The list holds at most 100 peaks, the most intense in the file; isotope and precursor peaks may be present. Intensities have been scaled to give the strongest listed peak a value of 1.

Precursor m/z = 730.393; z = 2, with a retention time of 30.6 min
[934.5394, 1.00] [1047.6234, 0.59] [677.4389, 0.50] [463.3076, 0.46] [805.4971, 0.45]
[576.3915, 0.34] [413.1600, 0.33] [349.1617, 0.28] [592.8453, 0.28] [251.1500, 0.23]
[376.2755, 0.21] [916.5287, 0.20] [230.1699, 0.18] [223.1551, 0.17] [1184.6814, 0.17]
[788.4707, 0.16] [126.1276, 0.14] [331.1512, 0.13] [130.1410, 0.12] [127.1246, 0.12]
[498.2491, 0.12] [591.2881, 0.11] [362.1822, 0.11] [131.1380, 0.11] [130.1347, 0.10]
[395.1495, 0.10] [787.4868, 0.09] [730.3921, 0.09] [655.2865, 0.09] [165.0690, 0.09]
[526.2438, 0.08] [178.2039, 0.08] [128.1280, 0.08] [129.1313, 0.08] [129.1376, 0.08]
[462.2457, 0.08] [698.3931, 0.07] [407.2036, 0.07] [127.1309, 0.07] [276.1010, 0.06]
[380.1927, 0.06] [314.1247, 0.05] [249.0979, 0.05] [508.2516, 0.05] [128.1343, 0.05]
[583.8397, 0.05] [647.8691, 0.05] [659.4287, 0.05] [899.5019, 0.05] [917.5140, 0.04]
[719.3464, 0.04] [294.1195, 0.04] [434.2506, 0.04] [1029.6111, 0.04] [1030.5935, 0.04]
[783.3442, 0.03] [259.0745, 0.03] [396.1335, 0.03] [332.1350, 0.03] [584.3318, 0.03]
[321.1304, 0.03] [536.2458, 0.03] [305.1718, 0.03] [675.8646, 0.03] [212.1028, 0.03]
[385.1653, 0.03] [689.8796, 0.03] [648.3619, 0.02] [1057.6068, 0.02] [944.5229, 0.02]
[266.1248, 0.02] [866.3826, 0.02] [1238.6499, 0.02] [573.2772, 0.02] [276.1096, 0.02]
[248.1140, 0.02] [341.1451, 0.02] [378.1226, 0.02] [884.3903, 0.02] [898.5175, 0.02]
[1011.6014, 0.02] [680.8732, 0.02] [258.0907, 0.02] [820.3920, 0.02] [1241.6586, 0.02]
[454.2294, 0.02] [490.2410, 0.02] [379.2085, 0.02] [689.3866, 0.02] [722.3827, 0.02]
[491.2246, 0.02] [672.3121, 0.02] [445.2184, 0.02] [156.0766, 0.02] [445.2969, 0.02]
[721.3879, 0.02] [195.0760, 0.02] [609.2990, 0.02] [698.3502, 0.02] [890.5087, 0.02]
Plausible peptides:
* M[Oxidation]QHLEQTLSK[TMT6plex], probability 99%
PTMs: oxidation on M1 and a TMT 6/10/11-plex tag on K10; Monoisotopic mass: 1458.7704 Da; Intensity explained: 87%; Bonds covered: 8 of 9
Peak annotations:
| m/z | ion |
|---|---|
| 376.28 | y1 |
| 463.31 | y2 |
| 576.39 | y3 |
| 677.44 | y4 |
| 805.50 | y5 |
| 934.54 | y6 |
| 1047.62 | y7 |
| 1184.68 | y8 |
| 592.85 | y8^2+ |
| 276.10 | b2 |
| 413.16 | b3 |
| 526.24 | b4 |
| 655.29 | b5 |
| 783.34 | b6 |
| 884.39 | b7 |
| 445.30 | y2-H2O |
| 659.43 | y4-H2O |
| 787.49 | y5-H2O |
| 788.47 | y5-NH3 |
| 916.53 | y6-H2O |
| 917.51 | y6-NH3 |
| 1029.61 | y7-H2O |
| 1030.59 | y7-NH3 |
| 583.84 | y8-H2O^2+ |
| 584.33 | y8-NH3^2+ |
| 647.87 | y9-H2O^2+ |
| 648.36 | y9-NH3^2+ |
| 212.10 | b2-CH4SO |
| 258.09 | b2-H2O |
| 259.07 | b2-NH3 |
| 349.16 | b3-CH4SO |
| 395.15 | b3-H2O |
| 396.13 | b3-NH3 |
| 462.25 | b4-CH4SO |
| 591.29 | b5-CH4SO |
| 719.35 | b6-CH4SO |
| 820.39 | b7-CH4SO |
| 866.38 | b7-H2O |
| 490.24 | b8-H2O^2+ |
| 385.17 | a3 |
| 498.25 | a4 |
| 698.39 | prec-CH4SO^2+ |
| 721.39 | prec-H2O^2+ |
| 730.39 | prec^2+ |
| 223.16 | int HL-CO |
| 251.15 | int HL |
| 266.12 | int QH |
| 362.18 | int HLE-H2O |
| 379.21 | int QHL |
| 380.19 | int HLE |
| 508.25 | int QHLE |
| 230.17 | tag ion |
| 126.13 | reporter |
| 127.12 | reporter |
| 127.13 | reporter |
| 128.13 | reporter |
| 128.13 | reporter |
| 129.13 | reporter |
| 129.14 | reporter |
| 130.13 | reporter |
| 130.14 | reporter |
| 131.14 | reporter |

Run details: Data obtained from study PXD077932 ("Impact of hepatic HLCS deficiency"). Taxonomy: Mus musculus. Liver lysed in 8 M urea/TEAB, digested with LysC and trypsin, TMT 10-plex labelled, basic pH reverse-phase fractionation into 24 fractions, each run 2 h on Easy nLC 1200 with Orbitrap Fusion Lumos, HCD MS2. Sample details: run type: fraction series; material: liver; genotype: Hlcs floxed; time: 24 h fasted; tmt mix: eGFP-injected control and iCre-injected Hlcs liver knockout; fraction: 24. Protease used: trypsin. Spectra were acquired by HCD fragmentation; the instrument was Orbitrap Fusion Lumos.